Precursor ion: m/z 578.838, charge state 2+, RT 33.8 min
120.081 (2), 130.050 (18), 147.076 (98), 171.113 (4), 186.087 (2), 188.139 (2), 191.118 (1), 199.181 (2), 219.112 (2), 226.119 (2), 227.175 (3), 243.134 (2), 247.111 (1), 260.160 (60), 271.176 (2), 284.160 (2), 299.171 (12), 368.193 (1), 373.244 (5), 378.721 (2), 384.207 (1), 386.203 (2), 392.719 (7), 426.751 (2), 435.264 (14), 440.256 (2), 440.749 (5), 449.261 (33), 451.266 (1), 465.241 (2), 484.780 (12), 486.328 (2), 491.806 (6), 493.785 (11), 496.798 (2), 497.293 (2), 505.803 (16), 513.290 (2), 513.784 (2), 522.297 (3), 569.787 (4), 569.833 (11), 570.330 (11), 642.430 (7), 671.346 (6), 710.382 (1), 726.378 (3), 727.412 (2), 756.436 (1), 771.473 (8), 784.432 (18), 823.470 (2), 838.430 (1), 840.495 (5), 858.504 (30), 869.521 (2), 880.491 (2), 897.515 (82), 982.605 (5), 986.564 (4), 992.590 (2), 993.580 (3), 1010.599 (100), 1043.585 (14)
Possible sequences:
1) LGQSERILIQ | 0.99
Elemental formula: C50H89N15O16 | Calculated mass: 1155.6612 Da | Intensity explained: 92% | Precursor neutral mass: 1155.661 Da | Order taken from the database: none
Annotated peaks:
120.081 2 unassigned
130.050 18 y1-NH3
147.076 98 y1
171.113 4 b2
186.087 2 internal-GQ
188.139 2 unassigned
191.118 1 unassigned
199.181 2 internal-IL-CO
219.112 2 unassigned
226.119 2 unassigned
227.175 3 internal-IL
243.134 2 y2-NH3
247.111 1 unassigned
260.160 60 y2
271.176 2 a3
284.160 2 unassigned
299.171 12 b3
368.193 1 b4-H2O
373.244 5 y3
378.721 2 unassigned
384.207 1 b7-NH3²⁺
386.203 2 b4
392.719 7 b7²⁺
426.751 2 unassigned
435.264 14 unassigned
440.256 2 b8-H2O²⁺
440.749 5 b8-NH3²⁺
449.261 33 b8²⁺
451.266 1 unassigned
465.241 2 unassigned
484.780 12 y8-H2O²⁺
486.328 2 y4
491.806 6 unassigned
493.785 11 y8²⁺
496.798 2 b9-H2O²⁺
497.293 2 b9-NH3²⁺
505.803 16 b9²⁺
513.290 2 y9-H2O²⁺
513.784 2 y9-NH3²⁺
522.297 3 y9²⁺
569.787 4 unassigned
569.833 11 prec-H2O²⁺
570.330 11 prec-NH3²⁺
642.430 7 y5
671.346 6 b6
710.382 1 unassigned
726.378 3 unassigned
727.412 2 unassigned
756.436 1 a7
771.473 8 y6
784.432 18 b7
823.470 2 unassigned
838.430 1 unassigned
840.495 5 y7-H2O
858.504 30 y7
869.521 2 a8
880.491 2 b8-NH3
897.515 82 b8
982.605 5 a9
986.564 4 y8
992.590 2 b9-H2O
993.580 3 b9-NH3
1010.599 100 b9
1043.585 14 y9

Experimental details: Conditions of this sample: run type: standard. Fragmentation type: HCD. Origin: chemical peptide synthesis.